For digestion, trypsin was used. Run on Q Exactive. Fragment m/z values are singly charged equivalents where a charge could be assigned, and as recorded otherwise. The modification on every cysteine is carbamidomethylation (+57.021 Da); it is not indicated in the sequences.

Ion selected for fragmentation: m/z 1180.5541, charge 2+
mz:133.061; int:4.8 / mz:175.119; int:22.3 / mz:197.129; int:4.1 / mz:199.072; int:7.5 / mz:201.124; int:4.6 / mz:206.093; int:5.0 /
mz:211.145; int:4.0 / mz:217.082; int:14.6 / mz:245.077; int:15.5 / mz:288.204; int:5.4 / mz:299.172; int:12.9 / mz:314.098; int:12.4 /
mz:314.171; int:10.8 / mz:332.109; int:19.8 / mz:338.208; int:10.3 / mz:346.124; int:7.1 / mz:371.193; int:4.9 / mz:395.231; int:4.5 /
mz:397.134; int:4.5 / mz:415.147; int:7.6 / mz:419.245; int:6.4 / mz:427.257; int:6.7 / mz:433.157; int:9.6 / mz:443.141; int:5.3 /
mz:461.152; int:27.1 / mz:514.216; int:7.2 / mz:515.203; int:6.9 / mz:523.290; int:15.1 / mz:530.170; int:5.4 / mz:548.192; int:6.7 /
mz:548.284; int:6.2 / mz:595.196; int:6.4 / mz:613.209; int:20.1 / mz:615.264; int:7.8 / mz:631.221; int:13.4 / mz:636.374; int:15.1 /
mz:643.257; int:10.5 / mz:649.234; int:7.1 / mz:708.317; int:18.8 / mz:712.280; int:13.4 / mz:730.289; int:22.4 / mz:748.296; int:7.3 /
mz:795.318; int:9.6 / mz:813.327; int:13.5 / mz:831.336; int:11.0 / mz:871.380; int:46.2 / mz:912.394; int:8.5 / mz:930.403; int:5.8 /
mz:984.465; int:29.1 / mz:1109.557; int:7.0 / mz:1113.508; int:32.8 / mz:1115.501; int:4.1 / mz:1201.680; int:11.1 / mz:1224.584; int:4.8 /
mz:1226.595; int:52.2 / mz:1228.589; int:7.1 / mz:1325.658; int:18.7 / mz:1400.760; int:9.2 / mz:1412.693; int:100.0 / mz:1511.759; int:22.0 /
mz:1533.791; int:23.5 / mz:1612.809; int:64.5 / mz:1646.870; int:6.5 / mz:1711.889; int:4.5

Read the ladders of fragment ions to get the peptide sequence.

Precursor: m/z 1180.5541; charge: 2+; neutral mass: 2359.094 Da.

y ladder as read from the C-terminus, with water plus a proton (19.018) as the base:
y1 175.119: +156.101 = R
y2 288.204: +113.085 = L/I
y3 419.245: +131.041 = M
y4 548.284: +129.039 = E
y5 708.317: +160.033 = C(+57.02)
y6 871.380: +163.063 = Y
y7 984.465: +113.085 = L/I
y8 1113.508: +129.043 = E
y9 1226.595: +113.087 = L/I
y10 1325.658: +99.063 = V
y11 1412.693: +87.035 = S
y12 1511.759: +99.066 = V
y13 1612.809: +101.050 = T
y14 1711.889: +99.080 = V
MH+ - last y ion: 648.21 = a gap, not read here

b-ion series, N-terminus onward, starting at 1.007 (a proton):
b2 217.082: +216.075 = tentatively D + T, or E + S, order unknown
b3 332.109: +115.027 = D
b4 461.152: +129.043 = E
b6 649.234: +188.082 = tentatively S + T, order unknown
b7 748.296: +99.062 = V

Combined: <gap 216.075>DE<gap 188.082>VTVSVLELYCEMLR. These steps give only the mass of each gap. L stands for leucine or isoleucine, which have the same mass.

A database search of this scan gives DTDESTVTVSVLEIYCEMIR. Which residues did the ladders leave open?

216.075 Da is DT, whose residues add up to 216.075.
188.082 Da is ST, whose residues add up to 188.080.
Total: 2359.092 Da calculated, 2359.094 Da from the precursor.

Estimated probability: 0.99
Peak annotations: y1 175.119, b2-H2O 199.072, TV internal 201.124, b2 217.082, DE internal 245.077, y2 288.204, b3-H2O 314.098, b3 332.109, TDE internal 346.124, y3 419.245, a4 433.157, b4-H2O 443.141, b4 461.152, b5-H2O 530.170, y4 548.284, b6-H2O 631.221, b6 649.234, y5 708.317, b7-H2O 730.289, b7 748.296, b8-H2O 831.336, y6 871.380, b9-H2O 930.403, y7 984.465, y8 1113.508, y9 1226.595, y10 1325.658, y11 1412.693, y12 1511.759, y13 1612.809, y14 1711.889